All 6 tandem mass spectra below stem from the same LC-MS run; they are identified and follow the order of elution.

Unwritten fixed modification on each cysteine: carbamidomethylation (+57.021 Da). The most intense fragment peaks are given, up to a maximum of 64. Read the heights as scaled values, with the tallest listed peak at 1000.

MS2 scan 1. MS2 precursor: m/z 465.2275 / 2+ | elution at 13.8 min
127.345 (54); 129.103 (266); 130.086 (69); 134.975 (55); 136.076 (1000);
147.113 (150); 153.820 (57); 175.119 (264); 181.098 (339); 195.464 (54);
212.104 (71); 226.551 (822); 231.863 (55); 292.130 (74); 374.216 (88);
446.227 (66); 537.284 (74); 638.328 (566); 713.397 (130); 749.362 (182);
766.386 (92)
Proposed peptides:
* YQTYAQR, probability 0.99
Peaks accounted for:
imm. Y 136.076
y1 175.119
b2 292.130
y3 374.216
y4 537.284
y5 638.328
y6-NH3 749.362
y6 766.386

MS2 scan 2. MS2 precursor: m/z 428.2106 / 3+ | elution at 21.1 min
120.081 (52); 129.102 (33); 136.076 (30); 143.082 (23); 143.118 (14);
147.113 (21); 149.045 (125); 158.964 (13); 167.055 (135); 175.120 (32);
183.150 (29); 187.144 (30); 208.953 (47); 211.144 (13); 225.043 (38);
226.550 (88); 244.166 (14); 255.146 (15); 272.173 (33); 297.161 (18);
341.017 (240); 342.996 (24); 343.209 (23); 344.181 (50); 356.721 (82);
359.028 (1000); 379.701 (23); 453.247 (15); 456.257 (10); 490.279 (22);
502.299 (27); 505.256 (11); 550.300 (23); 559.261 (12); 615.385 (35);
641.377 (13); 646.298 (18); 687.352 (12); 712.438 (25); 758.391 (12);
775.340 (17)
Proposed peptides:
* EAYRGSEFAPR, probability 0.90
Peaks accounted for:
imm. F 120.081
imm. Y 136.076
y1 175.120
y2-NH3 255.146
y2 272.173
y3 343.209
y4 490.279
b5-H2O 559.261
b6-H2O 646.298
b7-H2O 775.340

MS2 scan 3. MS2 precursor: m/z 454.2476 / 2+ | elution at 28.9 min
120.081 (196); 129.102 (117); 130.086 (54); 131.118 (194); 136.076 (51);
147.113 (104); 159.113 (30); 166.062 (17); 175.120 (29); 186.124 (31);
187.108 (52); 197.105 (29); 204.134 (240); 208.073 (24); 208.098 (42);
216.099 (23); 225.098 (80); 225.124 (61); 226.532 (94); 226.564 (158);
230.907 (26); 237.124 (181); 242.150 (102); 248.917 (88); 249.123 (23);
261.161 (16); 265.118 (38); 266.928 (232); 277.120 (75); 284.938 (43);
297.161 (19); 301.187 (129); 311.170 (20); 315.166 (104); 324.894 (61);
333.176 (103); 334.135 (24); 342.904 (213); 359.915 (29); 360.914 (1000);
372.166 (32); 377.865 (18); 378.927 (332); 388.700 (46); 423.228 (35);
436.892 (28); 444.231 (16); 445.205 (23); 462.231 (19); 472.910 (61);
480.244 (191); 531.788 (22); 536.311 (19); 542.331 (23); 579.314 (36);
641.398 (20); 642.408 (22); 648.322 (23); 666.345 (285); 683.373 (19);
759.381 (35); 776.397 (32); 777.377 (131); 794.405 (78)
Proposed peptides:
* IQSVFEGK, probability 0.99
Peaks accounted for:
imm. F 120.081
y1-H2O 129.102
y1-NH3 130.086
y1 147.113
y2-H2O 186.124
y2-NH3 187.108
y2 204.134
b2-NH3 225.124
b2 242.150
a3 301.187
b3-H2O 311.170
y3-H2O 315.166
y3 333.176
y7-H2O^2+ 388.700
y4-H2O 462.231
y4 480.244
y5 579.314
y6 666.345
y7-H2O 776.397
y7-NH3 777.377
y7 794.405

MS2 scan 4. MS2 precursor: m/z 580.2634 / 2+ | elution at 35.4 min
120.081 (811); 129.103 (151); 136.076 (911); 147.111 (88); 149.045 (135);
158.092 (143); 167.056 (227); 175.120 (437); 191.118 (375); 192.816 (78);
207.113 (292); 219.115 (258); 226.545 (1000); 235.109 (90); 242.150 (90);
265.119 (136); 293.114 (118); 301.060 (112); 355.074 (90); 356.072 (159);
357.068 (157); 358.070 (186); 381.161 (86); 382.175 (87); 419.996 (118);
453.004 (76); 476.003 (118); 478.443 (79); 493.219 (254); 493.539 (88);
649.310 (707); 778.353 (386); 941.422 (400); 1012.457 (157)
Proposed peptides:
* FAYEGVGTCR, probability 0.99
Peaks accounted for:
imm. F 120.081
imm. Y 136.076
y1-NH3 158.092
y1 175.120
a2 191.118
internal-AY-CO 207.113
b2 219.115
internal-AY 235.109
internal-YE-CO 265.119
internal-YE 293.114
y7-NH3^2+ 381.161
b3 382.175
y4 493.219
y6 649.310
y7 778.353
y8 941.422
y9 1012.457

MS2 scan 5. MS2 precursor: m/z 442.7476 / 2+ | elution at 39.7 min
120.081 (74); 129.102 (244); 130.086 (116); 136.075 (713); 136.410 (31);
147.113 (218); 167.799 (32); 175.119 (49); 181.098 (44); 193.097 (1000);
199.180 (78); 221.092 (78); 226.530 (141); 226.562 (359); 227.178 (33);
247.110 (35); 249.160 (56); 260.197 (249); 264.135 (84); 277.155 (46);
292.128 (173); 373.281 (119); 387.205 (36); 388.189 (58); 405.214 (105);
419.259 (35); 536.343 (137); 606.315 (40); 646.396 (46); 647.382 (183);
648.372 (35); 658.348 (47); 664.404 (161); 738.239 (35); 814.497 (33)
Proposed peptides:
* GYQYILK, probability 0.99
Peaks accounted for:
y1-H2O 129.102
y1-NH3 130.086
imm. Y 136.075
y1 147.113
a2 193.097
b2 221.092
internal-YI-CO 249.160
y2 260.197
internal-YQ-CO 264.135
internal-YI 277.155
internal-YQ 292.128
y3 373.281
internal-QYI 405.214
y4 536.343
y5-NH3 647.382
y5 664.404

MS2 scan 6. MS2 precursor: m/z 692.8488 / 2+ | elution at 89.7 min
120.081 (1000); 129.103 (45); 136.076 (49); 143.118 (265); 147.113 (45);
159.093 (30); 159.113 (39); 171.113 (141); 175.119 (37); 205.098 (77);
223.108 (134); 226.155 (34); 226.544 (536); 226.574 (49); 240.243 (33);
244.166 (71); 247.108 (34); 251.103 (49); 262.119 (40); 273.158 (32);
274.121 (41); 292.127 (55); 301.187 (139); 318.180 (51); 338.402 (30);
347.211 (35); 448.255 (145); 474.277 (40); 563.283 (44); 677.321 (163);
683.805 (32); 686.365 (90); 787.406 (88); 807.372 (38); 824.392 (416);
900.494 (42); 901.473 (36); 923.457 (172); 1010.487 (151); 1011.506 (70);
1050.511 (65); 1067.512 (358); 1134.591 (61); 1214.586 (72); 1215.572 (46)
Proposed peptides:
* GLFGSVFNDFGPK, probability 0.99
Peaks accounted for:
imm. F 120.081
y1-H2O 129.103
a2 143.118
y1 147.113
b2 171.113
internal-FG 205.098
y2-H2O 226.155
y2 244.166
internal-FN 262.119
internal-FGS 292.127
y3 301.187
b3 318.180
y4 448.255
y5 563.283
y6 677.321
y7-NH3 807.372
y7 824.392
y8 923.457
y9 1010.487
y10 1067.512
y11 1214.586
Probably co-isolated: SYSFLTPDLWR, charge 2, m/z 692.85; its peaks: y1 175.119, b2 251.103, y5 686.365, y6 787.406, y7 900.494, y9 1134.591

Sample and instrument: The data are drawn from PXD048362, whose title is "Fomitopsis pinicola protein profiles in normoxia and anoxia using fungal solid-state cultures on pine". The material is from Fomitopsis pinicola. Peptides were generated by digestion with trypsin. The instrument in this experiment was Orbitrap Exploris 480.